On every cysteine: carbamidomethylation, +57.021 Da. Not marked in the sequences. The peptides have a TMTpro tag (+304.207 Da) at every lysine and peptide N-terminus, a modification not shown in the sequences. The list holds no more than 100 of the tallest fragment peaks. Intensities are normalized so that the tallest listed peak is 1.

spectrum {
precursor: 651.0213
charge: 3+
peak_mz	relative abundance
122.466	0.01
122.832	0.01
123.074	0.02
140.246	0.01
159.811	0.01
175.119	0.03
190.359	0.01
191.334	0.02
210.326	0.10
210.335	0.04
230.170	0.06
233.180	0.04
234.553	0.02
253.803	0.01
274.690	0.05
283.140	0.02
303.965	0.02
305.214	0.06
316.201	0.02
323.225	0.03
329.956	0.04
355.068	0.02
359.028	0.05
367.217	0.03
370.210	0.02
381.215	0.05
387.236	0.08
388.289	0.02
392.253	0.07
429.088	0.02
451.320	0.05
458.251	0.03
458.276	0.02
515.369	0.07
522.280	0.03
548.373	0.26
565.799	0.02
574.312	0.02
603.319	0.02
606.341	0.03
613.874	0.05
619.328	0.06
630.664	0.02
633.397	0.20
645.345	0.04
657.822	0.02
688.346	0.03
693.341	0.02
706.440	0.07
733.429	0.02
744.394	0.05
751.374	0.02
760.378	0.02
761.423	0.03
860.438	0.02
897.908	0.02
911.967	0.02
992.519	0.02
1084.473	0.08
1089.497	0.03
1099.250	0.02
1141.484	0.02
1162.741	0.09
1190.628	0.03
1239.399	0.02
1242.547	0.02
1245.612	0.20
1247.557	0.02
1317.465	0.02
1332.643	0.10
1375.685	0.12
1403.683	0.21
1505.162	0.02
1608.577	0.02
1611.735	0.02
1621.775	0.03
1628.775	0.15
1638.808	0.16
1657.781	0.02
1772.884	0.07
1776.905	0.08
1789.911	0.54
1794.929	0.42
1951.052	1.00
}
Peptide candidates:
- GRNEPGQSDSAPK, 99%
Mods: only the fixed ones
Elemental formula: C69[13C]14H137N21[15N]4O28
Share of listed intensity explained: 43%
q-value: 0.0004
Observed mass: 1950.042 Da
Identified fragments: y2^2+ (274.690), internal-PGQ (283.140), tag ion (305.214), b4^2+ (381.215), y1 (451.320), b6^2+ (458.251), b7^2+ (522.280), y2 (548.373), b8^2+ (565.799), p-NH3^3+ (645.345), b10-H2O^2+ (657.822), b11-H2O^2+ (693.341), y4 (706.440), a4 (733.429), b4-NH3 (744.394), b4 (761.423), y9 (1190.628), b9 (1245.612), b10 (1332.643), a11 (1375.685), b11 (1403.683), p (1951.052)

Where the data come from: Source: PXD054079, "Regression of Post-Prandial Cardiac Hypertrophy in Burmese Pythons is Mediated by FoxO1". The sample originates from Python bivittatus. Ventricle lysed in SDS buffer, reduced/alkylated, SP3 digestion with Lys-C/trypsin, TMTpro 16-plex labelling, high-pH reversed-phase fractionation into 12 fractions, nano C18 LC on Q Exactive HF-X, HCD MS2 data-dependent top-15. Sample conditions: material: heart ventricle tissue; mixed: pooled feeding timepoints (TMT multiplex). Proteins were subjected to digestion with trypsin. The experiment used Q Exactive HF-X as its mass spectrometer. Fragment peaks have been charge-reduced to 1+ wherever their charge could be determined.